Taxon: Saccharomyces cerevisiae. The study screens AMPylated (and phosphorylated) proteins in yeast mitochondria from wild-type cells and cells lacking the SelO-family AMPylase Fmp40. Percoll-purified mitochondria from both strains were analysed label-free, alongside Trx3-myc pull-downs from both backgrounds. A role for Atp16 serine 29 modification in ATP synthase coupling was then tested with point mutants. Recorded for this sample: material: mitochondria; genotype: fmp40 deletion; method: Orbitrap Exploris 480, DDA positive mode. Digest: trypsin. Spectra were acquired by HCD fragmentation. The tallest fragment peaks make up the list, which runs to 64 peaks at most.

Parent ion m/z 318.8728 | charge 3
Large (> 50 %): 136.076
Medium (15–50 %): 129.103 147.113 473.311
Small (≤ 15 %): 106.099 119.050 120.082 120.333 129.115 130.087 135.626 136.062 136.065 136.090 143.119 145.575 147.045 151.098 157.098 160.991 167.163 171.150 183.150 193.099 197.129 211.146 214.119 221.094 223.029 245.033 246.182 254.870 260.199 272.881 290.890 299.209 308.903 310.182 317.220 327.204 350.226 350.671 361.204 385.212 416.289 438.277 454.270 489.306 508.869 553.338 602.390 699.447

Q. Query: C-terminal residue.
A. K = lysine.

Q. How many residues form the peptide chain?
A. The peptide has 9 residues.

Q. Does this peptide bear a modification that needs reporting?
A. No, nothing to report.

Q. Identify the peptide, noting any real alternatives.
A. GVVPIKDVK (99%)

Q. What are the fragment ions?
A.
- 147.113: y1 +K
- 246.182: y2 +V
- 489.306: y4 +KD
- 602.390: y5 +I
- 699.447: y6 +P
- 350.226: y6(2+)
- 157.098: b2 +GV
- 130.087: y1-NH3
- 129.103: a2
- 454.270: internal PIKD
- 553.338: internal PIKDV